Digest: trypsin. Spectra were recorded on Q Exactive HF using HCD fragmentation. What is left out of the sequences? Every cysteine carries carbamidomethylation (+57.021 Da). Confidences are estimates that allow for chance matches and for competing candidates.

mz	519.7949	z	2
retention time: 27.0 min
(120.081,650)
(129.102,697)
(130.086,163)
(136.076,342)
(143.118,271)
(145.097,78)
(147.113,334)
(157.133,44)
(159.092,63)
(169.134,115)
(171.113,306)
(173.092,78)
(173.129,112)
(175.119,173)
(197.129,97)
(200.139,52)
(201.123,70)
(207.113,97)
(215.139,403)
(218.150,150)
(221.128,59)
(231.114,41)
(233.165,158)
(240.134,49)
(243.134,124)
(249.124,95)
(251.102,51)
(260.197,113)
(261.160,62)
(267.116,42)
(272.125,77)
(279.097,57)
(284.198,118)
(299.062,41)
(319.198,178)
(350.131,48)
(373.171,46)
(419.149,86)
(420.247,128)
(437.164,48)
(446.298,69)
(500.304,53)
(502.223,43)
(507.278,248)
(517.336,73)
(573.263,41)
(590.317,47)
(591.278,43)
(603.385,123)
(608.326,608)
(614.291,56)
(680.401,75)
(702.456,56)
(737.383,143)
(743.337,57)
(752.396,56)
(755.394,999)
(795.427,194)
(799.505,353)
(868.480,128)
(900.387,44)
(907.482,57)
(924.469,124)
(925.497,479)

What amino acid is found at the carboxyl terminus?
The residue is lysine (K).

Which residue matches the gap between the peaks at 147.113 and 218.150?
Gap of 71.037 observed, consistent with residue mass 71.037 for alanine (A).

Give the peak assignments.
120.081 [imm(F)], 129.102 [y1-H2O], 130.086 [y1-NH3], 143.118 [a2], 145.097 [int(TA-CO)], 147.113 [y1], 171.113 [b2], 173.092 [int(TA)], 200.139 [y2-H2O], 201.123 [y2-NH3], 218.150 [y2], 221.128 [int(FT-CO)], 231.114 [int(FT-H2O)], 233.165 [int(IF-CO)], 249.124 [int(FT)], 261.160 [int(IF)], 284.198 [b3], 319.198 [y3], 420.247 [y4], 507.278 [y5], 590.317 [y6-H2O], 608.326 [y6], 737.383 [y7-H2O], 755.394 [y7], 868.480 [y8], 907.482 [y9-H2O], 925.497 [y9]

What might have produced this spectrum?
1. LGIFTSTTAK (prob. 99%)

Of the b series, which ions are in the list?
b2 and b3.